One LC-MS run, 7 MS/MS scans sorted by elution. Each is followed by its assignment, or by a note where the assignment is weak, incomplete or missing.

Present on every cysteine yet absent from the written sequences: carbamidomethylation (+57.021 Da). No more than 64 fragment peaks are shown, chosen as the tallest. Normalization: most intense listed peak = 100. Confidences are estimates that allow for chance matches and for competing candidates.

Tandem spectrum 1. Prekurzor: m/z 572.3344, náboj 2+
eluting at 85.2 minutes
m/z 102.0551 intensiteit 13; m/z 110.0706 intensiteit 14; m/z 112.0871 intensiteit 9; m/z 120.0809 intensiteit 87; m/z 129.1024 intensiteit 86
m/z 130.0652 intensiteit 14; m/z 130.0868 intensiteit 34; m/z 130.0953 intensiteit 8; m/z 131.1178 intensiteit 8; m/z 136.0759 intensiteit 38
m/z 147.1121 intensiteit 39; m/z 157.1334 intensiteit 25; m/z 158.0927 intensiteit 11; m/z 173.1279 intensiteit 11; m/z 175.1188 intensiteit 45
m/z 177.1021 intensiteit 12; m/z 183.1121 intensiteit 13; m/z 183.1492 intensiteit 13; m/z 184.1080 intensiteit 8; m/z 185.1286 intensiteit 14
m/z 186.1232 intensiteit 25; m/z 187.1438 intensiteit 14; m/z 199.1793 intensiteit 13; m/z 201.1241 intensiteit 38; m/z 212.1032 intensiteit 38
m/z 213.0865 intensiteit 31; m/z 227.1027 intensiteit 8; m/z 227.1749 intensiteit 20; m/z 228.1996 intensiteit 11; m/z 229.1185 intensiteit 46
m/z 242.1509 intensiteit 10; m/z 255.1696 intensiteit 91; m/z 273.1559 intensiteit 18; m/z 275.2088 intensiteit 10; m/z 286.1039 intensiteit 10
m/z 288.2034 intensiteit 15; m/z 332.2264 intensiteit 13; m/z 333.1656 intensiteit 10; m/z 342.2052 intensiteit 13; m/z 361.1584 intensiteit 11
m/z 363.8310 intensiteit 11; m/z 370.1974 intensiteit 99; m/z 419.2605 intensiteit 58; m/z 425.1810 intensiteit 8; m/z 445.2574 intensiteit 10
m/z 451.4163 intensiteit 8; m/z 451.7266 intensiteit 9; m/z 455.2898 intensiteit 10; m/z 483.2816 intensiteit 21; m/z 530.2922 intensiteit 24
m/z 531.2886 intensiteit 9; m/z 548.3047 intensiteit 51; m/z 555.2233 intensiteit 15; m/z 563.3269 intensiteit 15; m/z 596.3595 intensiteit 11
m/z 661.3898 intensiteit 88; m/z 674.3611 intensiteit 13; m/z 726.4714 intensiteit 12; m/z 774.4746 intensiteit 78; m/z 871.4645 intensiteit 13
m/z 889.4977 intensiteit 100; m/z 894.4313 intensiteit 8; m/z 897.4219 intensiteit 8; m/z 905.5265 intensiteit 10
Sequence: (+27.99)-ILDLIESGKK (85%)
Ion assignments: 147.11 = y1 | 275.21 = y2 | 332.23 = y3 | 419.26 = y4 | 548.30 = y5 | 661.39 = y6 | 774.47 = y7 | 889.50 = y8 | 445.26 = y8^2+ | 255.17 = b2 | 370.20 = b3 | 483.28 = b4 | 596.36 = b5 | 129.10 = y1-H2O | 130.09 = y1-NH3 | 530.29 = y5-H2O | 227.17 = a2 | 342.21 = a3 | 455.29 = a4 | 563.33 = parent-H2O^2+ | 186.12 = int. GK | 201.12 = int. LD-CO | 229.12 = int. LD | 273.16 = int. SGK | 102.06 = imm. E

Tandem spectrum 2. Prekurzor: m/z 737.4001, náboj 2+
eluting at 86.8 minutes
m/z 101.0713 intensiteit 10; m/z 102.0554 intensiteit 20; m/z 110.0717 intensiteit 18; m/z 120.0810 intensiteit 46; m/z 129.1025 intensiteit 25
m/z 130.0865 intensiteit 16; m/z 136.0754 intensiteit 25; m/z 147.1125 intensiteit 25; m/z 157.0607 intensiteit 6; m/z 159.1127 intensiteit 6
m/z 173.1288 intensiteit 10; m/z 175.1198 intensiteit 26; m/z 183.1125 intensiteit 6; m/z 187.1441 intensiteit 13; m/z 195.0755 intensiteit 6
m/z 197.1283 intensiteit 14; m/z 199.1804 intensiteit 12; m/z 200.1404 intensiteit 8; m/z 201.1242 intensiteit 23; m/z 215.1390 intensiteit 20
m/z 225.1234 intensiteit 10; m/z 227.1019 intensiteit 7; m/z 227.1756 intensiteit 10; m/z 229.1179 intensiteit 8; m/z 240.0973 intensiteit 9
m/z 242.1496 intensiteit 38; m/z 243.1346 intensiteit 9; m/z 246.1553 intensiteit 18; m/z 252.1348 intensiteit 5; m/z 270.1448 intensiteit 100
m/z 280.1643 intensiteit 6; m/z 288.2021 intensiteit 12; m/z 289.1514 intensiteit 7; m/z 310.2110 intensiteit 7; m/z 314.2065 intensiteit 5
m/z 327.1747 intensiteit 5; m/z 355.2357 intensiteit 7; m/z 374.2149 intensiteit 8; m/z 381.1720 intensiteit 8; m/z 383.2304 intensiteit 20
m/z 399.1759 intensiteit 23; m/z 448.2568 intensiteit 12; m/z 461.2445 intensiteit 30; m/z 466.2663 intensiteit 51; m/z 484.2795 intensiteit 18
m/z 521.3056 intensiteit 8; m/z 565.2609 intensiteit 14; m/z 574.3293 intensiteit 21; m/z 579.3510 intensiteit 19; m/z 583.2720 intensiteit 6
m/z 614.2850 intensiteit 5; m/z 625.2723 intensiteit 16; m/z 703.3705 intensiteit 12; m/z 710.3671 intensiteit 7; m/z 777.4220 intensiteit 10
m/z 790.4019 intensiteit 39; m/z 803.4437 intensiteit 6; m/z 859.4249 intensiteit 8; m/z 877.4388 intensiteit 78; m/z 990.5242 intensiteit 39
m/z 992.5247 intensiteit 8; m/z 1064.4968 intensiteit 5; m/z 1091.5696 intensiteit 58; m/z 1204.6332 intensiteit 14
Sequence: (+27.99)-QLLTLSSELSQAR (90%)
Ion assignments: 175.12 = y1 | 246.16 = y2 | 374.21 = y3 | 461.24 = y4 | 574.33 = y5 | 703.37 = y6 | 790.40 = y7 | 877.44 = y8 | 990.52 = y9 | 1091.57 = y10 | 1204.63 = y11 | 157.06 = b1 | 270.14 = b2 | 383.23 = b3 | 484.28 = b4 | 859.42 = y8-H2O | 252.13 = b2-H2O | 466.27 = b4-H2O | 579.35 = b5-H2O | 242.15 = a2 | 355.24 = a3 | 173.13 = int. LS-CO | 183.11 = int. LS-H2O | 187.14 = int. LT-CO | 197.13 = int. LT-H2O | 199.18 = int. LL-CO | 201.12 = int. LS | 215.14 = int. LT | 225.12 = int. EL-H2O | 227.18 = int. LL | 243.13 = int. EL | 101.07 = imm. Q | 102.06 = imm. E

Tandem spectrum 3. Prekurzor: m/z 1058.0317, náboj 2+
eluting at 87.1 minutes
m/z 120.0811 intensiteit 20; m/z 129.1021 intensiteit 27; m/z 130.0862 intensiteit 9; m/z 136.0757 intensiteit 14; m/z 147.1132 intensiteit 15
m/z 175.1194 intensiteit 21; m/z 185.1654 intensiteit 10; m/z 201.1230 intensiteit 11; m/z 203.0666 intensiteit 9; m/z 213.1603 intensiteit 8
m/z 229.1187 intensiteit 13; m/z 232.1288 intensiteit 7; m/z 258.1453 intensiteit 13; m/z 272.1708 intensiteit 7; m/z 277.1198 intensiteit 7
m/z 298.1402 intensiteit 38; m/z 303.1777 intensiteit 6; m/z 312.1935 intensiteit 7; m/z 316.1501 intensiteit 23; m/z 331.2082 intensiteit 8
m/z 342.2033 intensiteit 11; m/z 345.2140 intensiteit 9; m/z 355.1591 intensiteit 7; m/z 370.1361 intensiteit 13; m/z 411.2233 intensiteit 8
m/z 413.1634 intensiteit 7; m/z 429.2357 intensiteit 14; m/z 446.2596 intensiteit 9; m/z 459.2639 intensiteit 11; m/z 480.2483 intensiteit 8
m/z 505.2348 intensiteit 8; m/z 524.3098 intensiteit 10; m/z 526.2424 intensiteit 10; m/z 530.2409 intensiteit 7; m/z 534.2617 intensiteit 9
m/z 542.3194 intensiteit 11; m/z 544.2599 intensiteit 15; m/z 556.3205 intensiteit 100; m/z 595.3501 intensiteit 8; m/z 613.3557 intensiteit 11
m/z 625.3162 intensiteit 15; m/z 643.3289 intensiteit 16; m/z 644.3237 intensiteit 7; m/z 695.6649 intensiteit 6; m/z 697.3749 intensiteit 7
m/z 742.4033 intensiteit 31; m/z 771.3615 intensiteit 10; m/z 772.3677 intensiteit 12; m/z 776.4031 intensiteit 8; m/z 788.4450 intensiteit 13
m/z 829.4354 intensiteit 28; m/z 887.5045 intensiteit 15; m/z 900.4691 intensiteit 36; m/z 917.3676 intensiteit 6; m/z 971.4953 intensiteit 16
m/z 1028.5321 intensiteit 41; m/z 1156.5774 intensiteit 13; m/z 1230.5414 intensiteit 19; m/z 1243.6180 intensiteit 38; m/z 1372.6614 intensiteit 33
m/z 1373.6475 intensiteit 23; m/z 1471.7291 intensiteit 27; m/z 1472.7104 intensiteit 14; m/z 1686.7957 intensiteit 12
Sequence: DSLLDVVESQGAASWPGAGVR picked at isotope +1 (99%)
Ion assignments: 175.12 = y1 | 331.21 = y3 | 459.26 = y5 | 556.32 = y6 | 829.44 = y8 | 900.47 = y9 | 971.50 = y10 | 1028.53 = y11 | 1156.58 = y12 | 1243.62 = y13 | 1471.73 = y15 | 203.07 = b2 | 316.15 = b3 | 429.24 = b4 | 544.26 = b5 | 643.33 = b6 | 742.40 = b7 | 1372.66 = b14 | 298.14 = b3-H2O | 411.22 = b4-H2O | 526.24 = b5-H2O | 625.32 = b6-H2O | 201.12 = int. SL | 229.12 = int. LD | 342.20 = int. LLD

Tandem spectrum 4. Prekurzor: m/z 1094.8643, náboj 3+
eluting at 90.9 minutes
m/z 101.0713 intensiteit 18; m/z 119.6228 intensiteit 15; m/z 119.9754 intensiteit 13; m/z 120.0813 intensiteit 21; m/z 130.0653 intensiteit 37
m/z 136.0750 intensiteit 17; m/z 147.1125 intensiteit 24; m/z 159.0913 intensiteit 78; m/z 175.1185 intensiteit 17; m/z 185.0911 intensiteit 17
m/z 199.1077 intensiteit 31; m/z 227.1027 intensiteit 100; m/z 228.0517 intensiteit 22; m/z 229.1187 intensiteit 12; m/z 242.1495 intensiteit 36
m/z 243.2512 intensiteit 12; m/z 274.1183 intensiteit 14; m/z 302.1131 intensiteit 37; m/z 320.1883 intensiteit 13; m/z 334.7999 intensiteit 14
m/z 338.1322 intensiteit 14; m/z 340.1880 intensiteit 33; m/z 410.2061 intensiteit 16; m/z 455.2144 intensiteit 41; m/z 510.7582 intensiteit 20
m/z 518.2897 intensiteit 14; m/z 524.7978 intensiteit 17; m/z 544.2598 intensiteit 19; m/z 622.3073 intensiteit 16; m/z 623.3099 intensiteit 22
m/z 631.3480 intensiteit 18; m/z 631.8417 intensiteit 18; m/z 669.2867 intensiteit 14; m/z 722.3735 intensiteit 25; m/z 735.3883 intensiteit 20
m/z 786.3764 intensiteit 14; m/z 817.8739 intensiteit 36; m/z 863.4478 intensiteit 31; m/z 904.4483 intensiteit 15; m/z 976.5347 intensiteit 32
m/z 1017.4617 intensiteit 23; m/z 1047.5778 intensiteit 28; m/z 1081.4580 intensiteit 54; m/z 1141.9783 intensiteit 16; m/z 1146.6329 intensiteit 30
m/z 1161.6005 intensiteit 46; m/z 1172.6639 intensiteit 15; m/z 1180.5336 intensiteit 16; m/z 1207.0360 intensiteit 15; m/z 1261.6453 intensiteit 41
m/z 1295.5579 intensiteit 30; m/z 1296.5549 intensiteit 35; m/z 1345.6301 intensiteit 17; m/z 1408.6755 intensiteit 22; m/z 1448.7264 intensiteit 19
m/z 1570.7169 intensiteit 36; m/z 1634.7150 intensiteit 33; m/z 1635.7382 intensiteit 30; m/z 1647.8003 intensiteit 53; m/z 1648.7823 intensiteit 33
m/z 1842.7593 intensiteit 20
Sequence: IQLWGHQIAVDWAEPEIDVDEDVM(+15.99)ETVK picked at isotope +1 (99%)
Ion assignments: 147.11 = y1 | 623.31 = y5 | 722.37 = y6 | 1081.46 = y9 | 1180.53 = y10 | 1295.56 = y11 | 1634.72 = y14 | 817.87 = y14^2+ | 242.15 = b2 | 735.39 = b6 | 863.45 = b7 | 976.53 = b8 | 1047.58 = b9 | 1146.63 = b10 | 1261.65 = b11 | 631.35 = b11^2+ | 1647.80 = b14 | 410.21 = y7-H2O^2+ | 199.11 = int. EP-CO | 227.10 = int. EP | 229.12 = int. ID | 274.12 = int. DW-CO | 302.11 = int. DW | 340.19 = int. PEI | 455.21 = int. PEID | 101.07 = imm. Q | 159.09 = imm. W | 1296.55 = y11 iso1

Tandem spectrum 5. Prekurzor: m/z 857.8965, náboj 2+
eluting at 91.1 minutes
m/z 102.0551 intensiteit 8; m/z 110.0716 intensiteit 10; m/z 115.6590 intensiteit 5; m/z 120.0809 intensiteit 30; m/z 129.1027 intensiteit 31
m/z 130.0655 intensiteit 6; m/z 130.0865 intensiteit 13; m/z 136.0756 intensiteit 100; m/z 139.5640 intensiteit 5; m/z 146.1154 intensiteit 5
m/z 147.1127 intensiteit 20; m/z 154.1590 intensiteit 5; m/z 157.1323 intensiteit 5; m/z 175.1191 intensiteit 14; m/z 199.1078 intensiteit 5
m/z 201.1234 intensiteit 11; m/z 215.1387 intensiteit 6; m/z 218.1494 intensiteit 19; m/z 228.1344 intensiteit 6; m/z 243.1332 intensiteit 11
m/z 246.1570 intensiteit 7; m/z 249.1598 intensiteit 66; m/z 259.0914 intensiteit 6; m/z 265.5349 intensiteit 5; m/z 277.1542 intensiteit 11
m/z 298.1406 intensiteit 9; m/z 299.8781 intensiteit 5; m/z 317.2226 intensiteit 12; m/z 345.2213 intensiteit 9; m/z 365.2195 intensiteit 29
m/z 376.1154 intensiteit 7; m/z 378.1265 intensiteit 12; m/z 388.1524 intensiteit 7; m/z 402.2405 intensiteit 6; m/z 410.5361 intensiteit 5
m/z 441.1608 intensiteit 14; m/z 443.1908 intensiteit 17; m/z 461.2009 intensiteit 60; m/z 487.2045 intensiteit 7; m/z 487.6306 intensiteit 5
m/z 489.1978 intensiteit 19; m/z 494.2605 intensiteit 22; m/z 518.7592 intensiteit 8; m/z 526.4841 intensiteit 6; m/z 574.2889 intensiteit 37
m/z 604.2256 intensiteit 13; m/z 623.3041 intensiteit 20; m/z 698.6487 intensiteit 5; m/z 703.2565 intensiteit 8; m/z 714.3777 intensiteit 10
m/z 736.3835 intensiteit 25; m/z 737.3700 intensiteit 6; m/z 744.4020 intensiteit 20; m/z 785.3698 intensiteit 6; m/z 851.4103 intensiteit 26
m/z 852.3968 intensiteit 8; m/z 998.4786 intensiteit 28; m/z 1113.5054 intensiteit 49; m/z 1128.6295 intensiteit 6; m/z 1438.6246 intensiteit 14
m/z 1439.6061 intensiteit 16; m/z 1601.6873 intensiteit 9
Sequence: LYD(-18.01)DIDFDIEEFAK (45%) / LYDD(-18.01)IDFDIEEFAK (45%)
The peaks do not settle the modification site.
Ion assignments for the first candidate: 147.11 = y1 | 218.15 = y2 | 365.22 = y3 | 494.26 = y4 | 623.30 = y5 | 736.38 = y6 | 851.41 = y7 | 998.48 = y8 | 1113.51 = y9 | 1438.62 = y12 | 1601.69 = y13 | 277.15 = b2 | 489.20 = b4 | 129.10 = y1-H2O | 130.09 = y1-NH3 | 201.12 = y2-NH3 | 249.16 = a2 | 461.20 = a4 | 215.14 = int. IE-CO | 243.13 = int. IE | 259.09 = int. EE | 376.12 = int. YD(-18.01)D | 378.13 = int. DFD | 441.16 = int. D(-18.01)DID | 487.20 = int. DIEE | 102.06 = imm. E | 120.08 = imm. F | 136.08 = imm. Y

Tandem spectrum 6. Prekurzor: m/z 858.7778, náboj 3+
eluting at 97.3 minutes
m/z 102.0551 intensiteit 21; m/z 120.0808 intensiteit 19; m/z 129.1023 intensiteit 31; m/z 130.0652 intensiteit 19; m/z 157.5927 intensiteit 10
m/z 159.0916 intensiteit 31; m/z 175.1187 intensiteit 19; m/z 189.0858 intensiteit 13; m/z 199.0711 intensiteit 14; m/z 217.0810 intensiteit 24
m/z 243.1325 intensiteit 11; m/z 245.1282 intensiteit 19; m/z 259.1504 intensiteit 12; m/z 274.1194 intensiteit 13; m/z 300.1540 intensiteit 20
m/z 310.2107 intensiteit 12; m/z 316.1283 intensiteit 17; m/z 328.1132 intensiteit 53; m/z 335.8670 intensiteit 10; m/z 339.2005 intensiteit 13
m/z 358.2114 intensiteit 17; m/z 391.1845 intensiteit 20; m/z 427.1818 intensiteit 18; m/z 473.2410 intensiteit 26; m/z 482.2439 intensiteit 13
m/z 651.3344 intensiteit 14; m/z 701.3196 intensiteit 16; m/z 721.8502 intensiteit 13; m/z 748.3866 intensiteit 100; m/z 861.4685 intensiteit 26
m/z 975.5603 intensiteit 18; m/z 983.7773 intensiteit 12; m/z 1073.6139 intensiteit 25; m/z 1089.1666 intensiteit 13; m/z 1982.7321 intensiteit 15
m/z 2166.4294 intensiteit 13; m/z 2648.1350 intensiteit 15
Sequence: TDLN(+0.98)GKQQEWEAVVLIPFIDEK picked at isotope +1 (80%)
Ion assignments: 391.18 = y3 | 651.33 = y5 | 748.39 = y6 | 861.47 = y7 | 1073.61 = y9 | 217.08 = b2 | 701.32 = b12^2+ | 129.10 = y1-H2O | 199.07 = b2-H2O | 427.18 = b4-H2O | 189.09 = a2 | 245.13 = int. PF | 300.15 = int. EAV | 316.13 = int. EW | 358.21 = int. IPF | 473.24 = int. PFID | 102.06 = imm. E | 120.08 = imm. F | 159.09 = imm. W

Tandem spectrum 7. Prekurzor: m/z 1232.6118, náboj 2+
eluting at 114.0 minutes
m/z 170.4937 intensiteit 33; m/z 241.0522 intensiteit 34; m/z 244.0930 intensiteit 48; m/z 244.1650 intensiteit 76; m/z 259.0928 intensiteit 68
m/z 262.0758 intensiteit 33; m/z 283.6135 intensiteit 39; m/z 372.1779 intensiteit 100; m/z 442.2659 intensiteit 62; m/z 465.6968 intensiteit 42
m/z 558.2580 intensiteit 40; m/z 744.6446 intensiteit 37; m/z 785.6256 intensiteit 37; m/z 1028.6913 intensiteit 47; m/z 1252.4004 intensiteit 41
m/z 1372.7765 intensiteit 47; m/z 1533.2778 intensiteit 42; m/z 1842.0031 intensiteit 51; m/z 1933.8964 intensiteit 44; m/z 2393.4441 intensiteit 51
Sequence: EELLNEFSEGFELLEELPTPK picked at isotope +1 (55%)
Ion assignments: 244.17 = y2 | 442.27 = y4 | 259.09 = b2 | 372.18 = b3

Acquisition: Taxonomy: Homo sapiens. The proteins had been digested by trypsin. Which instrument and fragmentation? Q Exactive Plus and HCD.